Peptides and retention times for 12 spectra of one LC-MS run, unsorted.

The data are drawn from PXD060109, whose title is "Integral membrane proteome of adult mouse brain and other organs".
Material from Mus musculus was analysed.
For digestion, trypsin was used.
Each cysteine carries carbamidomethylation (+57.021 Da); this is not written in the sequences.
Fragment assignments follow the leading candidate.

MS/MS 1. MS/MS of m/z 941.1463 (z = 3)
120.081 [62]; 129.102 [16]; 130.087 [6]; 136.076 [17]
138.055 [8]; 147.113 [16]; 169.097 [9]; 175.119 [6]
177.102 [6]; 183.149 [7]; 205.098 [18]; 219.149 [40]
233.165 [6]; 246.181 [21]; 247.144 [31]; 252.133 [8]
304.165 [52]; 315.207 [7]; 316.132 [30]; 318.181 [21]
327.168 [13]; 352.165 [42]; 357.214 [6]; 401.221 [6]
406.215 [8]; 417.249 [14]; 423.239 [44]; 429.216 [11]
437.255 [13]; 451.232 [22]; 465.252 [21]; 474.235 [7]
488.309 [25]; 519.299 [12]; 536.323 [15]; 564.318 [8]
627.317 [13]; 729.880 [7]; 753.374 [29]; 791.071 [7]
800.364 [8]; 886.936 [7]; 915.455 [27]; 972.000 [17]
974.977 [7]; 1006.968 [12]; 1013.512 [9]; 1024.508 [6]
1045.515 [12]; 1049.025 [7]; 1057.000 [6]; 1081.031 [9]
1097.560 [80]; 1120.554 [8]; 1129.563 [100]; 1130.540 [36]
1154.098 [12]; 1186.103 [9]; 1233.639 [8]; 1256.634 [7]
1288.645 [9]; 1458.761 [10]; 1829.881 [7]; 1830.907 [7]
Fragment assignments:
- 120.081: immonium F
- 129.102: y1-18
- 130.087: y1-17
- 147.113: y1
- 169.097: int PA
- 177.102: int FG-28
- 205.098: int FG
- 219.149: a2
- 246.181: y2
- 247.144: b2
- 304.165: b3
- 316.132: int PAM[+15.9949]
- 318.181: int GFL
- 352.165: int FGF
- 357.214: y3-18
- 423.239: a4
- 429.216: int LPAM[+15.9949]
- 451.232: b4
- 465.252: int FGFL
- 488.309: y4
- 536.323: a5
- 564.318: b5
- 729.880: y13(2+)
- 886.936: y16(2+)
- 915.455: y17(2+)
- 972.000: b19(2+)
- 1045.515: b20(2+)
- 1081.031: y20(2+)
- 1097.560: y21-64(2+)
- 1120.554: y21-18(2+)
- 1129.563: y21(2+)
- 1154.098: y22-64(2+)
- 1186.103: y22(2+)
- 1233.639: y10
- 1288.645: b24(2+)
- 1458.761: y13
- 1829.881: y17
Rank 1: VFGFLPAM[+15.9949]IGGQEGPAPTRFEDLEVK (prob. 99%)
RT (min): 129.9

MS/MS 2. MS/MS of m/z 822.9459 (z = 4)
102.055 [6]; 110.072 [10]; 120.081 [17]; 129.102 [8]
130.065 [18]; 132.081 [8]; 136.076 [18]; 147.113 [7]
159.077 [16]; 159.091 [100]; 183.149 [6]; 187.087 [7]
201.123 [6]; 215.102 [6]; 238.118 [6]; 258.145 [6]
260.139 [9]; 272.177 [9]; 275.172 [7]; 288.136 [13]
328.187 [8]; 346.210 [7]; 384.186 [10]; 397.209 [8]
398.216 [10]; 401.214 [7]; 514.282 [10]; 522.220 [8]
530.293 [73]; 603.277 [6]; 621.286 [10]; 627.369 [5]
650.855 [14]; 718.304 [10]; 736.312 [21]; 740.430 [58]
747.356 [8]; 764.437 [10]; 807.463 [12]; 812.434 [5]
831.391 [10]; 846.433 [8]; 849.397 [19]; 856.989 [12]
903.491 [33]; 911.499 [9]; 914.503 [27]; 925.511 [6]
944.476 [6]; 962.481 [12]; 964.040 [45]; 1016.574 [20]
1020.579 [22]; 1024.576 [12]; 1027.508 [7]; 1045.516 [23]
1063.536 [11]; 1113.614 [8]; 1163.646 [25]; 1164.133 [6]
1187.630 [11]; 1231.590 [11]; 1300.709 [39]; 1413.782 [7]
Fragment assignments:
- 102.055: immonium E
- 110.072: immonium H
- 120.081: immonium F
- 129.102: y1-18
- 136.076: immonium Y
- 147.113: y1
- 159.077: b2
- 159.091: immonium W
- 201.123: int SL
- 215.102: int VD
- 258.145: y2-17
- 260.139: int TW-28
- 275.172: y2
- 288.136: int TW
- 328.187: int VDI
- 346.210: y3
- 384.186: int PSAQ
- 398.216: int IHF
- 522.220: b5
- 530.293: y5
- 603.277: b6-18
- 621.286: b6
- 650.855: y11(2+)
- 718.304: b7-18
- 736.312: b7
- 740.430: y7
- 807.463: y14(2+)
- 831.391: b8-18
- 849.397: b8
- 856.989: y15(2+)
- 903.491: y8
- 914.503: y16(2+)
- 944.476: b9-18
- 962.481: b9
- 964.040: y17(2+)
- 1016.574: y9
- 1020.579: y18(2+)
- 1045.516: b10-18
- 1063.536: b10
- 1113.614: y19(2+)
- 1163.646: y10
- 1164.133: y20(2+)
- 1231.590: b11-18
- 1300.709: y11
- 1413.782: y12
Rank 1: TGESFVDILTWLVDVSLIHFIYPLPSAQK (prob. 99%)
RT (min): 154.2

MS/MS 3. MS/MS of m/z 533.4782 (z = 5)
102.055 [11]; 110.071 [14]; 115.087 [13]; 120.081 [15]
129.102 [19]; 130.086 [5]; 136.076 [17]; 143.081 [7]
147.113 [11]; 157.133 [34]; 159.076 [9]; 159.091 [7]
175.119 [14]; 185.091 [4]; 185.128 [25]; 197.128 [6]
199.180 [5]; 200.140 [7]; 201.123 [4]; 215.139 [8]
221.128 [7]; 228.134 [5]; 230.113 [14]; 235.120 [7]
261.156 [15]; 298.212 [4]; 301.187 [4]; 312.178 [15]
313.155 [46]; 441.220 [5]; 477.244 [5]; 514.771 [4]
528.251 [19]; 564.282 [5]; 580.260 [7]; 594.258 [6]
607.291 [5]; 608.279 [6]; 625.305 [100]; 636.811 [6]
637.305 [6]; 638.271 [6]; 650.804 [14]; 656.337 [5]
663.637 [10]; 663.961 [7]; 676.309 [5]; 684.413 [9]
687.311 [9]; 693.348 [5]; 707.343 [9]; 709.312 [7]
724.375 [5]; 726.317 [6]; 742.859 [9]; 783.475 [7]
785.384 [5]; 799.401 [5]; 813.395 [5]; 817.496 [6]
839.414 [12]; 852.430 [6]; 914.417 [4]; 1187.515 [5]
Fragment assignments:
- 102.055: immonium E
- 110.071: immonium H
- 136.076: immonium Y
- 157.133: a2
- 159.076: int TG
- 175.119: y1
- 185.091: int PS
- 185.128: b2
- 197.128: int VP
- 215.139: int LT
- 228.134: int GAV
- 230.113: int TGA
- 235.120: int PH
- 298.212: b3
- 312.178: y2
- 313.155: y5(2+)
- 441.220: y3
- 477.244: y9(2+)
- 528.251: y4
- 607.291: y5-18
- 608.279: y5-17
- 625.305: y5
- 707.343: y6-17
- 724.375: y6
- 742.859: b13(2+)
- 799.401: b14(2+)
- 852.430: y8
Rank 1: ALIPHCSEGKDLYILTGAVPSEHR (prob. 99%)
RT (min): 95.9

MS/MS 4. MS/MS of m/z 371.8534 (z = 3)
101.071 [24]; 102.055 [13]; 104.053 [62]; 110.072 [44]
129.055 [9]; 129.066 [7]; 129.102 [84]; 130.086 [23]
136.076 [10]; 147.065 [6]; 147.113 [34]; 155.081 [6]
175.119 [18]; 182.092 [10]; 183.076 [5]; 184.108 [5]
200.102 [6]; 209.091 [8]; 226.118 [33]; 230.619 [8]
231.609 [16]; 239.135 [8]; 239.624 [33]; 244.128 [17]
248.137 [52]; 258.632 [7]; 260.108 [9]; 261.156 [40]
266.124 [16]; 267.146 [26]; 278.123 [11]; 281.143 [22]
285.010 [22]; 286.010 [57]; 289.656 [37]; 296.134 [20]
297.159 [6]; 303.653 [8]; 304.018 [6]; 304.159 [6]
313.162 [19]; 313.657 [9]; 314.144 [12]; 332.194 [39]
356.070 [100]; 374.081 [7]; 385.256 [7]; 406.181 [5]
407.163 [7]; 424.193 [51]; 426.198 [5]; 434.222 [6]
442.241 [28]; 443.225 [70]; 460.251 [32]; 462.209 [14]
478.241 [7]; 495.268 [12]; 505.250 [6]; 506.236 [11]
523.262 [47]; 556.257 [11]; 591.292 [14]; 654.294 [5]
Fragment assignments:
- 101.071: immonium Q
- 104.053: immonium M
- 110.072: immonium H
- 129.102: y1-18
- 130.086: y1-17
- 147.113: y1
- 200.102: int QA
- 244.128: y2-17
- 260.108: int MQ
- 261.156: y2
- 266.124: int HQ
- 278.123: b3-18
- 296.134: b3
- 314.144: int QAN
- 332.194: y3
- 406.181: b4-18
- 407.163: b4-17
- 424.193: b4
- 442.241: y4-18
- 443.225: y4-17
- 460.251: y4
- 478.241: y8(2+)
- 495.268: a5
- 505.250: b5-18
- 506.236: b5-17
- 523.262: b5
- 591.292: y5
Rank 1: GTHQVMQANK (prob. 99%)
RT (min): 17.4

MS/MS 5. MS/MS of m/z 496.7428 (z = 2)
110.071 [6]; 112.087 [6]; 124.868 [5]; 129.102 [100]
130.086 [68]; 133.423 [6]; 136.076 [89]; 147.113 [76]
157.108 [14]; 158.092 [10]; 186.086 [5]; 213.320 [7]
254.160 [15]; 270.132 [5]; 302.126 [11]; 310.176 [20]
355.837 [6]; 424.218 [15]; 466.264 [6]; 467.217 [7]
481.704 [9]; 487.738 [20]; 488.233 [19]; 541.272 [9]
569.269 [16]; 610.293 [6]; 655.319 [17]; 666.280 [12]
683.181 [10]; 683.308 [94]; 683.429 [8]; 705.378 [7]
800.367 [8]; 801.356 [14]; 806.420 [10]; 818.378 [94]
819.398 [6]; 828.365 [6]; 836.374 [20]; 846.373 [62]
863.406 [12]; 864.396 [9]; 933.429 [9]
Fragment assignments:
- 112.087: immonium R-17
- 129.102: y1-18
- 130.086: y1-17
- 136.076: immonium Y
- 147.113: y1
- 254.160: b2
- 310.176: y2
- 424.218: y4
- 487.738: precursor-18(2+)
- 488.233: precursor-17(2+)
- 541.272: a5
- 569.269: b5
- 610.293: y6
- 655.319: a7
- 666.280: b7-17
- 683.308: b7
- 818.378: y8-18
- 828.365: b8-18
- 836.374: y8
- 846.373: b8
Rank 1: RPEGEGGYK (prob. 99%)
RT (min): 16.4

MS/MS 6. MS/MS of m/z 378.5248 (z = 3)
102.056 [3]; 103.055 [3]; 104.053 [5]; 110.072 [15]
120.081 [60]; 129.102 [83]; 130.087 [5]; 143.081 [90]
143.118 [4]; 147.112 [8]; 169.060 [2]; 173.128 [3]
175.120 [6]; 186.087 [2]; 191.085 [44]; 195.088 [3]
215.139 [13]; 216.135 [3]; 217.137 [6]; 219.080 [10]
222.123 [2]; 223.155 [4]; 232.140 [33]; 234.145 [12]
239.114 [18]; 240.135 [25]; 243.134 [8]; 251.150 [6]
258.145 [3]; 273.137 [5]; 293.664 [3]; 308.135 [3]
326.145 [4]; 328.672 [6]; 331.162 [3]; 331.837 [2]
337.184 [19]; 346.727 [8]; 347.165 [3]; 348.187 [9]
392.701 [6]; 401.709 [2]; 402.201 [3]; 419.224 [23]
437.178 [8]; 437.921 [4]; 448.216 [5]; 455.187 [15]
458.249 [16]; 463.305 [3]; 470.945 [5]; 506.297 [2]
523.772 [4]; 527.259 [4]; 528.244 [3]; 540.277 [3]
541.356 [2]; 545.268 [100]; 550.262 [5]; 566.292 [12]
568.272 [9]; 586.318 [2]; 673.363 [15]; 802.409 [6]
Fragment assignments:
- 102.056: immonium E
- 104.053: immonium M
- 175.120: y1
- 191.085: a2
- 219.080: b2
- 232.140: y2
- 273.137: y5(2+)
- 328.672: y6-17(2+)
- 337.184: y6(2+)
- 347.165: y3
- 392.701: y7-18(2+)
- 401.709: y7(2+)
- 448.216: y4
- 458.249: y8(2+)
- 523.772: y9(2+)
- 527.259: y5-18
- 528.244: y5-17
- 545.268: y5
- 673.363: y6
- 802.409: y7
Rank 1: SMLEKPTDGR (prob. 99%)
Likely co-fragmented peptide: THSELFANSK/3 at m/z 378.52, with y1 147.112, y2 234.145, b2 239.114, b3 326.145, y3 348.187, y4 419.224, b4 455.187, y5 566.292, b5 568.272
RT (min): 37.6

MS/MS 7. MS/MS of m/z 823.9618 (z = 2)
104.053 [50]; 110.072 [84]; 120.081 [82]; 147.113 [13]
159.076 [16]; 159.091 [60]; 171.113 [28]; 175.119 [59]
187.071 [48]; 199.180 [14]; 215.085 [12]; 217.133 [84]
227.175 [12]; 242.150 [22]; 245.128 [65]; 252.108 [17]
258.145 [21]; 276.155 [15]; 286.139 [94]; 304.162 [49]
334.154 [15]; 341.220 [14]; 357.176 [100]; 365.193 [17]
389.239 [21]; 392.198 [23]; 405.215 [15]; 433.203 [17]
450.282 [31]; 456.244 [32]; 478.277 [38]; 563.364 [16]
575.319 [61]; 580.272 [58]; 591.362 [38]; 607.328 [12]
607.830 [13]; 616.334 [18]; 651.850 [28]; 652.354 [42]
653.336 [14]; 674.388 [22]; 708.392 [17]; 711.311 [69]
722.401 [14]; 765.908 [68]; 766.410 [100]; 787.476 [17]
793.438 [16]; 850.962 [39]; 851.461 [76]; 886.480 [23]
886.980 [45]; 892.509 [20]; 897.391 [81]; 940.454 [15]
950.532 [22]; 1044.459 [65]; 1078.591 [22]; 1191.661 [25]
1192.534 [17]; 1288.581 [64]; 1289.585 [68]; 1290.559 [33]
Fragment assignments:
- 147.113: y1
- 159.076: a2
- 159.091: immonium W
- 187.071: b2
- 242.150: int AVA
- 258.145: a3
- 276.155: y2
- 286.139: b3
- 357.176: b4
- 389.239: y3
- 405.215: int IQY
- 456.244: b5
- 575.319: y4
- 674.388: y5
- 787.476: y6
- 950.532: y7
- 1078.591: y8
Rank 1: DAVAVIQYLVWLEK (prob. 99%)
Likely co-fragmented peptide: ILNHIMAVTTHALDIGAMTPFFWMFEER/4 at m/z 823.66, with y1 175.119, b2 227.175, y2 304.162, b3 341.220, y3 433.203, b4 478.277, y4 580.272, b5 591.362, y5 711.311, b6 722.401, b7 793.438, b8 892.509, y6 897.391, y7 1044.459, y9 1288.581
RT (min): 143.6

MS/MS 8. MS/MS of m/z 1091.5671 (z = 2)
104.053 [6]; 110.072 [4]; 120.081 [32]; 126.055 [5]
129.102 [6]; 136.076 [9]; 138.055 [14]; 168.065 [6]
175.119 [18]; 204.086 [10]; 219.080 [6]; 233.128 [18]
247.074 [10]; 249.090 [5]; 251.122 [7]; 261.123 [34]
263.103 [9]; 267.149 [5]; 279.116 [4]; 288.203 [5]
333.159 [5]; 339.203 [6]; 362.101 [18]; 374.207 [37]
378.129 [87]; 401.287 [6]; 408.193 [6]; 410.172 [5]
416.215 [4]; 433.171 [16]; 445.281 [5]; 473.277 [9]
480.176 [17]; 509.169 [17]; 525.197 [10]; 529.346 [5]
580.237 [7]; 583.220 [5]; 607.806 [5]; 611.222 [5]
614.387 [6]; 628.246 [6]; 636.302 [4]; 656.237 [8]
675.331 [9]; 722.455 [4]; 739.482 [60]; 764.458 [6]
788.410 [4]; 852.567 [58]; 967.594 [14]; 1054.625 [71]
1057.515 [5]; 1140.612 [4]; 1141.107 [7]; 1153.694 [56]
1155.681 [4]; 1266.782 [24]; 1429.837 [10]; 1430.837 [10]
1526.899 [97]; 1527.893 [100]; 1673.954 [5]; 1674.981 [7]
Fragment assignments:
- 104.053: immonium M
- 120.081: immonium F
- 136.076: immonium Y
- 175.119: y1
- 219.080: int DM-28
- 233.128: int PY-28
- 247.074: int DM
- 251.122: int MF-28
- 261.123: int PY
- 263.103: b2
- 279.116: int MF
- 288.203: y2
- 339.203: int PIQ
- 362.101: int DDM
- 374.207: int PYL
- 378.129: b3
- 401.287: y3
- 408.193: int FPY
- 473.277: int PYLV
- 509.169: b4
- 529.346: y4
- 628.246: a5
- 656.237: b5
- 675.331: int PYLVSD
- 722.455: y6-17
- 739.482: y6
- 852.567: y7
- 967.594: y8
- 1054.625: y9
- 1153.694: y10
- 1266.782: y11
- 1429.837: y12
- 1430.837: y12 13C
- 1526.899: y13
- 1527.893: y13 13C
- 1673.954: y14
Rank 1: FDDMFPYLVSDIPIQLLR (prob. 99%)
RT (min): 144.1

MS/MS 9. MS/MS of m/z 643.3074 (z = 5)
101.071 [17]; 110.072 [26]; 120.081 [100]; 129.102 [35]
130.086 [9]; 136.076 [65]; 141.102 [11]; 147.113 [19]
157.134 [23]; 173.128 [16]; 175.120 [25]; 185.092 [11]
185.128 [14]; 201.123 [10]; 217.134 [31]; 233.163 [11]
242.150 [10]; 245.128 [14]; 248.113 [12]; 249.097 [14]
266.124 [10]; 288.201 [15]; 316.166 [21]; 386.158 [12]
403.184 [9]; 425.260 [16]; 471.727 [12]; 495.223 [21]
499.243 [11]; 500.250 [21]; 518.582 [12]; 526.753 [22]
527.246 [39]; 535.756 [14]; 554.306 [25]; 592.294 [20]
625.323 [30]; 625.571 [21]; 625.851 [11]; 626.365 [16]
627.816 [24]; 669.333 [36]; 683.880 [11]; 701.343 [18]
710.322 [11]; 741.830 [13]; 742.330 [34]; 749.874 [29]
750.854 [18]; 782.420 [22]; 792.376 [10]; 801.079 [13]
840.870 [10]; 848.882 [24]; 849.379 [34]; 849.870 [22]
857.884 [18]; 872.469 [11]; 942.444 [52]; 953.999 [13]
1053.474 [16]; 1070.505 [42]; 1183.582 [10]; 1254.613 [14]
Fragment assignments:
- 101.071: a1
- 110.072: immonium H
- 120.081: immonium F
- 157.134: int AI-28
- 175.120: y1
- 185.128: int AI
- 217.134: int PF-28
- 242.150: int IQ
- 245.128: int PF
- 248.113: b2-18
- 249.097: b2-17
- 266.124: b2
- 288.201: y2
- 316.166: int PFA
- 386.158: b3-17
- 403.184: b3
- 425.260: y3
- 471.727: y7(2+)
- 499.243: b4-17
- 500.250: y12(3+)
- 526.753: y8-18(2+)
- 527.246: y8-17(2+)
- 535.756: y8(2+)
- 554.306: y4
- 592.294: y9(2+)
- 627.816: y10(2+)
- 669.333: y5
- 701.343: y11(2+)
- 741.830: b12-18(2+)
- 742.330: b12-17(2+)
- 749.874: y12(2+)
- 782.420: y6
- 848.882: b14-18(2+)
- 849.379: b14-17(2+)
- 857.884: b14(2+)
- 942.444: y7
- 1053.474: y8-17
- 1070.505: y8
- 1183.582: y9
- 1254.613: y10
Rank 1: QHHLFANKFDM[+15.9949]DVDPFAIQCLDEHLR (prob. 99%)
RT (min): 114.6

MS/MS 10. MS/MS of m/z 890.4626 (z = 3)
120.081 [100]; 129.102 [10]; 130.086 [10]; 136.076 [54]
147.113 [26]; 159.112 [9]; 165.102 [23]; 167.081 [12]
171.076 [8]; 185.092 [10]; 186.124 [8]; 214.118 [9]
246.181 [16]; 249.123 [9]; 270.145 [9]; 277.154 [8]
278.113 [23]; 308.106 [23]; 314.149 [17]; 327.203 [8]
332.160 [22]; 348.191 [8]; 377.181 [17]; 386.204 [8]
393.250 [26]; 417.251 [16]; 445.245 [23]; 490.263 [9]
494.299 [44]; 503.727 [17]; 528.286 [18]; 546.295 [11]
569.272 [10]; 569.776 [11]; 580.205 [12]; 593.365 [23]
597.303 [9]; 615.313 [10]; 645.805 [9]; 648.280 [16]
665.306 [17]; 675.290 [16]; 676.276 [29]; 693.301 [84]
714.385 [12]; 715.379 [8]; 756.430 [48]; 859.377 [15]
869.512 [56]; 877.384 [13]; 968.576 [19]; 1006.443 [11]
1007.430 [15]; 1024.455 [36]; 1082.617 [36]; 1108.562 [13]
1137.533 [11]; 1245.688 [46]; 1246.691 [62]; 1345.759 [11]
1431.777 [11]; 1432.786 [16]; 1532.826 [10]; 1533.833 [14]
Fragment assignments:
- 120.081: immonium F
- 129.102: y1-18
- 130.086: y1-17
- 136.076: immonium Y
- 147.113: y1
- 167.081: int PS-18
- 185.092: int PS
- 186.124: int NV-28
- 214.118: int NV
- 246.181: y2
- 249.123: int TF
- 277.154: int LY
- 278.113: int YN
- 308.106: b2
- 314.149: int PSF-18
- 327.203: int NVL
- 332.160: int PSF
- 348.191: int SFI
- 377.181: int VYN
- 386.204: int GTNI
- 393.250: y3
- 445.245: int IPSF
- 490.263: int YNVL
- 494.299: y4
- 546.295: int PSFIT
- 593.365: y5
- 665.306: a6
- 675.290: b6-18
- 676.276: b6-17
- 693.301: b6
- 756.430: y6
- 859.377: b8-18
- 869.512: y7
- 877.384: b8
- 968.576: y8
- 1006.443: b9-18
- 1007.430: b9-17
- 1024.455: b9
- 1082.617: y9
- 1137.533: b10
- 1245.688: y10
- 1246.691: y10 13C
- 1431.777: y12
- 1432.786: y12 13C
- 1532.826: y13
- 1533.833: y13 13C
Rank 1: FCGTNIPSFITSVYNVLYVTFVK (prob. 99%)
RT (min): 152.8

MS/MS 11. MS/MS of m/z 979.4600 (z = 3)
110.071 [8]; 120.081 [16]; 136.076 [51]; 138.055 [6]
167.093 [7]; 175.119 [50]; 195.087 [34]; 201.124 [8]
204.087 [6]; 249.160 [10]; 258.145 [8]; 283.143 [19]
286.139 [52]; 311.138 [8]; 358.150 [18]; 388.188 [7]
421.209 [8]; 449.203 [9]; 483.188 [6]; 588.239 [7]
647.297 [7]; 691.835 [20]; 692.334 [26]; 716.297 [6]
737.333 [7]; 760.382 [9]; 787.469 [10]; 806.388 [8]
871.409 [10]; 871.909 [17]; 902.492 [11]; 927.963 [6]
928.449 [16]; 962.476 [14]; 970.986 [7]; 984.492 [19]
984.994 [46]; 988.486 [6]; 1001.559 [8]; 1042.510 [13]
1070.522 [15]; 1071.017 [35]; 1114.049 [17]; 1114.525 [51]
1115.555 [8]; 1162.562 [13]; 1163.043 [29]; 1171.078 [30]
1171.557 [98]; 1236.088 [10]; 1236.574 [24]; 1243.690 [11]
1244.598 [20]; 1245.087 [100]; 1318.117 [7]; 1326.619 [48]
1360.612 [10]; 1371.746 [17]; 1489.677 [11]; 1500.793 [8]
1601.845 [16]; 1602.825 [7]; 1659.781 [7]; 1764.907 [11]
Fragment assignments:
- 110.071: immonium H
- 120.081: immonium F
- 136.076: immonium Y
- 175.119: y1
- 258.145: a3
- 286.139: b3
- 421.209: a4
- 449.203: b4
- 691.835: y10(2+)
- 692.334: y10(2+) 13C
- 737.333: y5
- 871.409: y13(2+)
- 871.909: y13(2+) 13C
- 927.963: y14(2+)
- 984.492: y15(2+)
- 1070.522: y17(2+)
- 1071.017: y17(2+) 13C
- 1114.049: y18(2+)
- 1162.562: y19-17(2+)
- 1171.078: y19(2+)
- 1236.088: y20-17(2+)
- 1244.598: y20(2+)
- 1326.619: b12
Rank 1: GDIYFNSGDLLMIDRENFVYFHDR (prob. 99%)
Likely co-fragmented peptide: GHYTEGAELVDSVLDVVR/2 at m/z 979.99, with b2 195.087, b3 358.150, b5 588.239, b7 716.297, y7 787.469, y8 902.492, y9 1001.559, y11 1243.690, y13 1371.746, y14 1500.793, y15 1601.845, y16 1764.907
RT (min): 133.0

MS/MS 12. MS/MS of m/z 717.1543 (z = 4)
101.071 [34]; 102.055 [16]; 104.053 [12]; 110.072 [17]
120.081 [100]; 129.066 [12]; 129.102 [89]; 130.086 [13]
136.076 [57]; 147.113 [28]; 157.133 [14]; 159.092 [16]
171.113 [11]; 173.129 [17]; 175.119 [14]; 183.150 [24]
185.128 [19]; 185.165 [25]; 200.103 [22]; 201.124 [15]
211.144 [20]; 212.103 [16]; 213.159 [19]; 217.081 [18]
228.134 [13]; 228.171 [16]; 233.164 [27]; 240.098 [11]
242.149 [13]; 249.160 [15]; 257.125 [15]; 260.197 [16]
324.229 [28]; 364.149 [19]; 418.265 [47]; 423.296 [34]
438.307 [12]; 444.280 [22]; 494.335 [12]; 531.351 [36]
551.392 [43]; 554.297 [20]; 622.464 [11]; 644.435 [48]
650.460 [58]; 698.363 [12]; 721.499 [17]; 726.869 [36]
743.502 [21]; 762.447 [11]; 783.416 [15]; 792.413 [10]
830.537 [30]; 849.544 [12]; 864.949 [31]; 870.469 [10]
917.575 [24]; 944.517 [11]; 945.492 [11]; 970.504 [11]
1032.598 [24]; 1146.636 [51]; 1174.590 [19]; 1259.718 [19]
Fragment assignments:
- 101.071: immonium Q
- 102.055: immonium E
- 129.102: y1-18
- 130.086: y1-17
- 147.113: y1
- 201.124: y4-17(2+)
- 211.144: b2-17
- 228.171: b2
- 260.197: y2
- 324.229: int PIL
- 418.265: y4
- 423.296: int VPIL
- 438.307: b4
- 494.335: int PILVA
- 531.351: y5
- 551.392: b5
- 622.464: a6
- 644.435: y6
- 650.460: b6
- 721.499: b7
- 743.502: y7
- 830.537: y8
- 917.575: y9
- 944.517: y18(2+)
- 1032.598: y10
- 1146.636: y11
- 1259.718: y12
Rank 1: KVPILVAQEGDSLQQLNDSSVIISALK (prob. 99%)
RT (min): 132.0